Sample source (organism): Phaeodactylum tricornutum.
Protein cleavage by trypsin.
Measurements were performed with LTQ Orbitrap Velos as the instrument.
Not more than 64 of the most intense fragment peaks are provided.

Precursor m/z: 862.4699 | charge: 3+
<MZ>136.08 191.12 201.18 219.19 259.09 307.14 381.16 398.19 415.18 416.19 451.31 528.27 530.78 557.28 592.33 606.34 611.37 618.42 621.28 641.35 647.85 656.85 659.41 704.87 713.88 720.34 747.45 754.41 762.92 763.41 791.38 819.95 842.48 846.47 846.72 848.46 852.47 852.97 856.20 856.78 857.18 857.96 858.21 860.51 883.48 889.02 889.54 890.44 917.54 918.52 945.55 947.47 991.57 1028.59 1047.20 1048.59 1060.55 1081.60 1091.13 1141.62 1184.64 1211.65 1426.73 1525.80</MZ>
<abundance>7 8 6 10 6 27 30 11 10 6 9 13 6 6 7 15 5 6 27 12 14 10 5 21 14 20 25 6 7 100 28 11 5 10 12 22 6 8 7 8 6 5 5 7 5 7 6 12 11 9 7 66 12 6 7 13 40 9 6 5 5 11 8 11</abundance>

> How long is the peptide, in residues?
It contains 22 residues.

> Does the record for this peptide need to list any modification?
Yes, the following: an iTRAQ 8-plex tag on the N-terminus and oxidation on M18.

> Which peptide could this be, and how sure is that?
(+304.21)-TVIEPFGYTNVIGVAVGM(+15.99)QGGR
Match probability: 0.90
Lower-ranked matches: none found

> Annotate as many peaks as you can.
136.08: imm(Y), 530.78: y11^2+, 618.42: b3, 621.28: y6, 720.34: y7, 747.45: b4, 791.38: y8, 856.78: prec-NH3^3+, 890.44: y9, 947.47: y10, 991.57: b6, 1048.59: b7, 1060.55: y11, 1211.65: b8, 1426.73: b10, 1525.80: b11